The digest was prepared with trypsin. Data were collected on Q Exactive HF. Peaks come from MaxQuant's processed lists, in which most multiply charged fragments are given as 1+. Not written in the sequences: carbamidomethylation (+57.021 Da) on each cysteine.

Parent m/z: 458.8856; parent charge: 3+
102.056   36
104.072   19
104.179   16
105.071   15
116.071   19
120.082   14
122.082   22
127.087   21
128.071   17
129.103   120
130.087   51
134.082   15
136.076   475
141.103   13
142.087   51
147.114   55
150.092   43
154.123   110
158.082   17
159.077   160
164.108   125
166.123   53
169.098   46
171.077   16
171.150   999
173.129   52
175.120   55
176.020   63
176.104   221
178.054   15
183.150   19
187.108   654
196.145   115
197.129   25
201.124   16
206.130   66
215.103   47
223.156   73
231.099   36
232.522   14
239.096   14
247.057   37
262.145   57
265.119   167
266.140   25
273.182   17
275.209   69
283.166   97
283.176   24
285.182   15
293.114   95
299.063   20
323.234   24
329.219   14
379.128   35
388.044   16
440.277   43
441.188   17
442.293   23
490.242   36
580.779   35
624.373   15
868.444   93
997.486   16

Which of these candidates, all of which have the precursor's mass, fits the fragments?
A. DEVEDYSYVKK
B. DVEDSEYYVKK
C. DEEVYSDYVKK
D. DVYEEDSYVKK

Candidate D: DVYEEDSYVKK. Matches among the b and y ions: 3 for A, 4 for B, 2 for C and 7 for D.

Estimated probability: 0.99
Peak annotations: 147.114: y1+ +K, 275.209: y2+ +K, 624.373: y5+ +SYV, 868.444: y7+ +ED, 997.486: y8+ +E, 580.779: y9++ +Y, 215.103: b2+ +DV, 129.103: y1-H2O+, 130.087: y1-NH3+, 490.242: y8-H2O++, 187.108: a2+, 102.056: imm E, 136.076: imm Y